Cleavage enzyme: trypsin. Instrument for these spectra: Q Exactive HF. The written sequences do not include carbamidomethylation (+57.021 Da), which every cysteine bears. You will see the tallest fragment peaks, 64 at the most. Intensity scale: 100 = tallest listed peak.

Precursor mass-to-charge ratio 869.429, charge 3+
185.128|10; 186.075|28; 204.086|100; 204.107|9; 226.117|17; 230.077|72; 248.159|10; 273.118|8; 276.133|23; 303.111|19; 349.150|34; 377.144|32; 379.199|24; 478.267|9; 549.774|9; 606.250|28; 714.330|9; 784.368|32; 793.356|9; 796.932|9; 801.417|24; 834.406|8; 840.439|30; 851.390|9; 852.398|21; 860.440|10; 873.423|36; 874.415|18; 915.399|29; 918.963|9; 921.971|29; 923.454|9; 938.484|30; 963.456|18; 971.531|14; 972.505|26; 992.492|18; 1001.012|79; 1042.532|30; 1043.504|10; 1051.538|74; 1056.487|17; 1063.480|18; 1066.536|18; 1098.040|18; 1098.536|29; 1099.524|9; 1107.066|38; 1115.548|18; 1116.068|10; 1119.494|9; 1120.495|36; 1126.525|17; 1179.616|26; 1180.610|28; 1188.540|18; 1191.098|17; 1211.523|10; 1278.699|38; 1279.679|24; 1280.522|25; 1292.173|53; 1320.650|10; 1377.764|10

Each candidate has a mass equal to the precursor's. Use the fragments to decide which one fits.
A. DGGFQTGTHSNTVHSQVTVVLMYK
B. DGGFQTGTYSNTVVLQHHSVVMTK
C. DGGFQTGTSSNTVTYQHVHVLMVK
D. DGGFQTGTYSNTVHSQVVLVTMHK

It is B, DGGFQTGTYSNTVVLQHHSVVMTK.

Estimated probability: 99%
What each peak is: 230.077 b3; 248.159 y2; 276.133 internal FQ; 349.150 a4; 377.144 b4; 379.199 y3; 478.267 y4; 606.250 b6; 796.932 y14^2; 801.417 y7; 840.439 y15^2; 921.971 y16^2; 938.484 y8; 963.456 b18-NH3^2; 972.505 y17^2; 992.492 y18-NH3^2; 1001.012 y18^2; 1042.532 y19-H2O^2; 1051.538 y19^2; 1056.487 b20-NH3^2; 1066.536 y9; 1107.066 y20-NH3^2; 1115.548 y20^2; 1179.616 y10; 1180.610 y21-NH3^2; 1278.699 y11; 1377.764 y12